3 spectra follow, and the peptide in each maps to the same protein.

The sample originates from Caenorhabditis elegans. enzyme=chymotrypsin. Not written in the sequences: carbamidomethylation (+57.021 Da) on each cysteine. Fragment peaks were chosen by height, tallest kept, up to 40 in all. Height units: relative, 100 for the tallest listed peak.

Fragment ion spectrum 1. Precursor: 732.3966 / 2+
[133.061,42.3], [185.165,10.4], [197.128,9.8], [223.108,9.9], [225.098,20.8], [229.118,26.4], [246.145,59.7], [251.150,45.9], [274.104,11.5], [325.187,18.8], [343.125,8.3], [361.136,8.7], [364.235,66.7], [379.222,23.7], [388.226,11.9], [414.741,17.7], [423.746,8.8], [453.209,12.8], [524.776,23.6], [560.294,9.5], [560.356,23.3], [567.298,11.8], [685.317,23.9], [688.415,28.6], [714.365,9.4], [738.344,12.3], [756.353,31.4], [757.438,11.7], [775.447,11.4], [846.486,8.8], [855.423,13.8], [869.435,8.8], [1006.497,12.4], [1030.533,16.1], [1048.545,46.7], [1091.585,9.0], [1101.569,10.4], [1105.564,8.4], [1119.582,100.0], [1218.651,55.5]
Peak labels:
y1 +N	133.061
y2 +L	246.145
b2 +LH	251.150
b3 +I	364.235
b5 +PV	560.356
b6 +Q	688.415
b7 +S	775.447
b7^2	388.226
b8 +A	846.486
b8^2	423.746
b10 +SD	1048.545
b10^2	524.776
b11 +A	1119.582
b11^2	560.294
b12 +V	1218.651
y2-NH3	229.118
b7-H2O	757.438
b7-H2O^2	379.222
b8-H2O^2	414.741
b10-H2O	1030.533
b11-H2O	1101.569
a11	1091.585
int. PV	197.128
int. ASD	274.104
int. PVQ	325.187
int. SASD	361.136
Best candidate: LHIPVQSASDAVLN
Estimated confidence: 99%

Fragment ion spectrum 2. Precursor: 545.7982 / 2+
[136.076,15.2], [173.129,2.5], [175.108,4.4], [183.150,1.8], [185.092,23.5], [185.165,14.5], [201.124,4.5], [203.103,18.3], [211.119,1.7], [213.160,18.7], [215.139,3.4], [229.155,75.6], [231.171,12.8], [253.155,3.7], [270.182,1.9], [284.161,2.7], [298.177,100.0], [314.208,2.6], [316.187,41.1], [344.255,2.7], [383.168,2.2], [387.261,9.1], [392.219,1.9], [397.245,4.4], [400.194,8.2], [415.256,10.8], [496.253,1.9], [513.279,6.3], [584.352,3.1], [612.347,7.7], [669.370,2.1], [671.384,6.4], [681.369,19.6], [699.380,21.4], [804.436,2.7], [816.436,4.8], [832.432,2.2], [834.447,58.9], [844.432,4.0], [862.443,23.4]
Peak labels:
y2 +PL	229.155
y3 +Y	392.219
b4	400.194
b5 +L	513.279
b6 +V	612.347
b7 +S	699.380
b8 +Y	862.443
b2-NH3	211.119
b4-NH3	383.168
b5-NH3	496.253
b7-H2O	681.369
b8-H2O	844.432
a6	584.352
a7	671.384
a8	834.447
immonium Y	136.076
Best candidate: ARGDLVSYPL
Estimated confidence: 99%

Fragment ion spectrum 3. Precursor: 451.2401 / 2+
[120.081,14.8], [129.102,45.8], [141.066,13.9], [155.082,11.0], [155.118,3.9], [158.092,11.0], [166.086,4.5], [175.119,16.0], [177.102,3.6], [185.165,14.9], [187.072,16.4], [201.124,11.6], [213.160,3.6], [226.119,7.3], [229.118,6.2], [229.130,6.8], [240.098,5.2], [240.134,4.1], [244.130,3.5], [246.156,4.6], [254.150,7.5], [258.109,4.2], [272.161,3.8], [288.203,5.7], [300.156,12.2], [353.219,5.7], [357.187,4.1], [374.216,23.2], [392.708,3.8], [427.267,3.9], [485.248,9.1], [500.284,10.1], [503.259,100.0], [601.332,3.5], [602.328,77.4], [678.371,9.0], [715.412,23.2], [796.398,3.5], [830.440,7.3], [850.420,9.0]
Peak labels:
y1 +R	175.119
y2 +A	246.156
y3 +Q	374.216
y4 +E	503.259
y5 +V	602.328
y6 +L	715.412
y7 +D	830.440
b2 +AD	187.072
b3 +L	300.156
y1-NH3	158.092
y2-NH3	229.130
y3-NH3	357.187
y4-H2O	485.248
a3	272.161
int. LV-CO	185.165
int. DL-CO	201.124
int. LV	213.160
int. DL	229.118
int. EQ-H2O	240.098
int. EQ	258.109
Best candidate: ADLVEQAR
Estimated confidence: 99%

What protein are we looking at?
Threonylcarbamoyladenosine tRNA methylthiotransferase (Y92H12BL.1, Q8MXQ7).

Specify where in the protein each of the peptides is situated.
ARGDLVSYPL (86-95), ADLVEQAR (96-103), LHIPVQSASDAVLN (179-192).

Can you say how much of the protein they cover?
8% coverage, from 32 of 425 residues.